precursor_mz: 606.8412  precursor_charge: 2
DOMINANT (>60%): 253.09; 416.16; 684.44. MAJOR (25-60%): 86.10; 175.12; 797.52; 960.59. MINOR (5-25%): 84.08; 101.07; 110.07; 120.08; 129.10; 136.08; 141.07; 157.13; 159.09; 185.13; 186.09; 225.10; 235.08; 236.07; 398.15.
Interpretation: DHYLPLSVIR
Estimated confidence: very likely
Modifications: none
Formula: C56H89N15O15
Theoretical neutral mass: 1211.6663 Da
Mass error: +1.3 ppm
Explained intensity: 79%
Bonds covered: 4 of 9
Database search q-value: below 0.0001
Measured neutral mass: 1211.668 Da
Order taken from the database: D1-H2, P5-I9
Interpreted peaks:
y1 +R: 175.12
y6: 684.44
y7 +L: 797.52
y8 +Y: 960.59
b2 +DH: 253.09
b3 +Y: 416.16
b2-H2O: 235.08
b3-H2O: 398.15
a2: 225.10
L/I immonium: 86.10
H immonium: 110.07
Y immonium: 136.08

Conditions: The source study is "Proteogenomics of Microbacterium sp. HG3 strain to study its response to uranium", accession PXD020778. The sample analysed here came from Microbacterium sp. The sample: strain: HG3. Protease: trypsin. The instrument used was Q Exactive HF.